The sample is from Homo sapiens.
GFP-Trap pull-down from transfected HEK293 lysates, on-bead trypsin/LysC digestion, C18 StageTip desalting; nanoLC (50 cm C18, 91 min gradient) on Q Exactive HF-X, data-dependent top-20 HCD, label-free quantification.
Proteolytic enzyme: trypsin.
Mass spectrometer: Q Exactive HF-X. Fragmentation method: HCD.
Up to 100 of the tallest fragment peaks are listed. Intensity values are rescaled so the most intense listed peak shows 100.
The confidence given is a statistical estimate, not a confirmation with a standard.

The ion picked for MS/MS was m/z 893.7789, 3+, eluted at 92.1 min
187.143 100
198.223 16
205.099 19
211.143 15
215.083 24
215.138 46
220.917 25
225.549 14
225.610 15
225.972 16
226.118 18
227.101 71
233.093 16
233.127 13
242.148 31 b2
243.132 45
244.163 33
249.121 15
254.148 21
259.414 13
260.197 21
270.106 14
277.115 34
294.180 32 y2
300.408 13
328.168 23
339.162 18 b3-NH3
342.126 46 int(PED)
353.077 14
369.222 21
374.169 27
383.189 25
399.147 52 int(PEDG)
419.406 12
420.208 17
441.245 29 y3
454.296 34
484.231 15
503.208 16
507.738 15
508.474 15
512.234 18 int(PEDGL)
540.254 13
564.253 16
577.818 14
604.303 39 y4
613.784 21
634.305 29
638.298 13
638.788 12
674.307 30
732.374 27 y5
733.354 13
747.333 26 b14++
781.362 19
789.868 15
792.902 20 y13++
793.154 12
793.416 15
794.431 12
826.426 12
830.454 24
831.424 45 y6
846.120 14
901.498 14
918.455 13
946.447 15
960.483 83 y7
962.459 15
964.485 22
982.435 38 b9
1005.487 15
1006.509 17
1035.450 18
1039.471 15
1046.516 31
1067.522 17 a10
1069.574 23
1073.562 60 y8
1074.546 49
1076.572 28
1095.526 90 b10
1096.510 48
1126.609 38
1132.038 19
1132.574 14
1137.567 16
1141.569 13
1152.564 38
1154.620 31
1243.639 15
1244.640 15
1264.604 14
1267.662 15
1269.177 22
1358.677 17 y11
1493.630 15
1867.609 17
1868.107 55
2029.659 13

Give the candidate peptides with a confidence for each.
{"IQNAVHCTDLPEDGLLEVQYFFK": "99%"}

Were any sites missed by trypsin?
No missed cleavages.

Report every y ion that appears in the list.
y2, y3, y4, y5, y6, y7, y8, y11 and y13.